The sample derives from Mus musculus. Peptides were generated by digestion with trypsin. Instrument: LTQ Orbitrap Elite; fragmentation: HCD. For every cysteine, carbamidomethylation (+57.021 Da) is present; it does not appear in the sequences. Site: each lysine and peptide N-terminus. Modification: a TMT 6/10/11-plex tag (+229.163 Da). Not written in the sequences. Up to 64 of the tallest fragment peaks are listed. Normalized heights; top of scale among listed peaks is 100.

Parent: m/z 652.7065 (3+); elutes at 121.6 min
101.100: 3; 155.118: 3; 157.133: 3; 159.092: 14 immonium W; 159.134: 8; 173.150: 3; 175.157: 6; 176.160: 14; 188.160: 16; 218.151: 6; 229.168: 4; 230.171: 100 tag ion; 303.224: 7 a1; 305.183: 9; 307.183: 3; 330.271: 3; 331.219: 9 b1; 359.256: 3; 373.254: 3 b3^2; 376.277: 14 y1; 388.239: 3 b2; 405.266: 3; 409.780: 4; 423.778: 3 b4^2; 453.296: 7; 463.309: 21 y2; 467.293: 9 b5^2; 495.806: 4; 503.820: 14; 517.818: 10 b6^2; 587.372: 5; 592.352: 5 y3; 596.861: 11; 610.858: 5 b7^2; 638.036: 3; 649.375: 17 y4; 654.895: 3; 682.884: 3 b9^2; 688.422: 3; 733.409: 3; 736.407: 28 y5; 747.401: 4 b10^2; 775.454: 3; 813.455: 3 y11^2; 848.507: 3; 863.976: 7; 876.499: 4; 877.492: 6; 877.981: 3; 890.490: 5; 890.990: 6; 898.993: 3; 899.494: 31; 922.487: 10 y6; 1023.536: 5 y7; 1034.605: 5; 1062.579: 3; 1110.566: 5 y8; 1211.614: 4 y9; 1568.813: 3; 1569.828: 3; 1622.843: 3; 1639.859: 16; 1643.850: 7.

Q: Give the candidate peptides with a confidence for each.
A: TGKTSTWSGESK - 99%

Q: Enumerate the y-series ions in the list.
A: y1, y2, y3, y4, y5, y6, y7, y8, y9 and y11.

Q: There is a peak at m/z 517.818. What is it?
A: m/z 517.818 is b6^2: the first 6 residues (TGKTST), charge 2+.

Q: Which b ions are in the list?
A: b1, b2, b3, b4, b5, b6, b7, b9 and b10.